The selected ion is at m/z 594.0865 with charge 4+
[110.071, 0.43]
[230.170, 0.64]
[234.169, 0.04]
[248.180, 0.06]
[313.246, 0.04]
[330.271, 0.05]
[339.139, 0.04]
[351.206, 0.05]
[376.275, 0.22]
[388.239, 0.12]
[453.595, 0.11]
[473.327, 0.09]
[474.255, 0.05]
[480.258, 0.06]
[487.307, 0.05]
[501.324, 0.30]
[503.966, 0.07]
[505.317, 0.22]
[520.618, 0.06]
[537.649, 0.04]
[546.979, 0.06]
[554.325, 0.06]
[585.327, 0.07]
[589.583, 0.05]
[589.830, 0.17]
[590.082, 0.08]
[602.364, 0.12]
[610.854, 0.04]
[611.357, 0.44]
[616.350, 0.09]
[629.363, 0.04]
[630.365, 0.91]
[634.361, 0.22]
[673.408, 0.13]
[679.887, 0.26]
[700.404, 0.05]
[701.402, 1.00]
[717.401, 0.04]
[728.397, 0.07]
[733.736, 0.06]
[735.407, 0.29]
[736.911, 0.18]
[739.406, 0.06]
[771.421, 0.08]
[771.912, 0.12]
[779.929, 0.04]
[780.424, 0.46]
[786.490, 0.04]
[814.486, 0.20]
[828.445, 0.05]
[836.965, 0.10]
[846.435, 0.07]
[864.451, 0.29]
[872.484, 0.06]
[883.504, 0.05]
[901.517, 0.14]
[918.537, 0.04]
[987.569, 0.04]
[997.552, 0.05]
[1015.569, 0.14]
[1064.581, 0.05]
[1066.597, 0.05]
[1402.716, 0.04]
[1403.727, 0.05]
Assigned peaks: 376.28 -> y1, 505.32 -> y2, 634.36 -> y3, 735.41 -> y4, 864.45 -> y5, 611.36 -> y6++, 679.89 -> y7++, 453.60 -> y7+++, 736.91 -> y8++, 780.42 -> y9++, 520.62 -> y9+++, 836.97 -> y10++, 872.48 -> y11++, 388.24 -> b2, 501.32 -> b3, 630.37 -> b4, 701.40 -> b5, 814.49 -> b6, 901.52 -> b7, 1015.57 -> b8, 503.97 -> b10+++, 546.98 -> b11+++, 487.31 -> y2-H2O, 616.35 -> y3-H2O, 717.40 -> y4-H2O, 846.44 -> y5-H2O, 728.40 -> y8-NH3++, 771.42 -> y9-H2O++, 771.91 -> y9-NH3++, 828.45 -> y10-NH3++, 883.50 -> b7-H2O, 997.55 -> b8-H2O, 473.33 -> a3, 673.41 -> a5, 786.49 -> a6, 987.57 -> a8, 589.58 -> parent-H2O++++, 589.83 -> parent-NH3++++, 339.14 -> int. SNH, 110.07 -> Imm-H, 230.17 -> intact tag, 590.08 -> parent-NH3++++ isotope
Likeliest peptide: [TMT6plex]-TGLEAISNHK[TMT6plex]ETEEK[TMT6plex]
Confidence: 99%
Mods: a TMT 6/10/11-plex tag on the N-terminus, a TMT 6/10/11-plex tag on K10 and a TMT 6/10/11-plex tag on K15
Formula: C94[13C]12H176N23[15N]3O34
Calculated monoisotopic mass: 2372.3156 Da
Intensity explained: 87%
Bonds covered: 13 of 14
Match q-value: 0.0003
From protein: SPARC-like protein 1 (SPARCL1, Q14515)
Location: 300-314
Taxon: Homo sapiens
Observed mass: 2372.317 Da
Residues the ladder does not order: T1-G2

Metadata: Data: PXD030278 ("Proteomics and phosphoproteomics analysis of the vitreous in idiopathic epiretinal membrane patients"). This one is from Homo sapiens. Digest: trypsin. Recorded with HCD fragmentation (instrument: Orbitrap Exploris 480).